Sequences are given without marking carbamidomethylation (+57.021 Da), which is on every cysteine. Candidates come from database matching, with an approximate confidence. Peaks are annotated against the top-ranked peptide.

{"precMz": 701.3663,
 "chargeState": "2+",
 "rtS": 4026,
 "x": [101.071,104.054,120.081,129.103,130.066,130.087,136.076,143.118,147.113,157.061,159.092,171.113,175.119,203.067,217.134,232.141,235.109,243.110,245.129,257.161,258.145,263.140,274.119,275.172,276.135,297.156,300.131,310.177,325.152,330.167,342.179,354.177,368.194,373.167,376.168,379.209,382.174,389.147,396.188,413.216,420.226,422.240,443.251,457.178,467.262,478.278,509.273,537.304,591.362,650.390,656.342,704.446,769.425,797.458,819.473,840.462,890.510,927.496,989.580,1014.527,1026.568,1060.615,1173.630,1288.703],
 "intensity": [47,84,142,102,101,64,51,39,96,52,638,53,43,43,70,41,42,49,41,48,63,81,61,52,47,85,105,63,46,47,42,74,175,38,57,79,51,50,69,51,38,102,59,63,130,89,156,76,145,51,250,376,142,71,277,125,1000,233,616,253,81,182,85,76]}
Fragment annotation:
| m/z | ion |
|---|---|
| 147.113 | y1 +K |
| 310.177 | y2 +Y |
| 537.304 | y4 +VQ |
| 650.390 | y5 +L |
| 797.458 | y6 +F |
| 1026.568 | y8 +TQ |
| 1173.630 | y9 +F |
| 376.168 | b3 +MPF |
| 129.103 | y1-H2O |
| 130.087 | y1-NH3 |
| 420.226 | y3-H2O |
| 101.071 | Q immonium |
| 104.054 | M immonium |
| 120.081 | F immonium |
| 136.076 | Y immonium |
Top hit: MPFTQFLVQYK 90%
Molecular formula: C68H100N14O16S; Calculated mass: 1400.7162 Da; Precursor error: +1.3 ppm; Share of listed intensity explained: 14%; Bond coverage: 7 of 10; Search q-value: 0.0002; Protein: DNA ligase (ligA, A0A0B7GSA1); Position in protein: 89-99; Measured neutral mass: 1400.718 Da; Order not fixed by the main ion series: M1-P2, T4-Q5, V8-Q9
Likely co-fragmented peptide: LGGNAVADIIVFGR (2+, m/z 701.40): b2 171.113, y1 175.119, y2 232.141, b4 342.179, y3 379.209, b5 413.216, y4 478.278, y5 591.362, y6 704.446, y7 819.473, y8 890.510, y9 989.580, y10 1060.615, y13 1288.703

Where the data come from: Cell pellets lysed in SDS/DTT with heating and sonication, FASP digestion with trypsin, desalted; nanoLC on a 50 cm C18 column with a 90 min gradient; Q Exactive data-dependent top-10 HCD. Sample details: organism: Treponema phagedenis; material: cell pellet. The digesting enzyme was trypsin. MS/MS acquired on Q Exactive.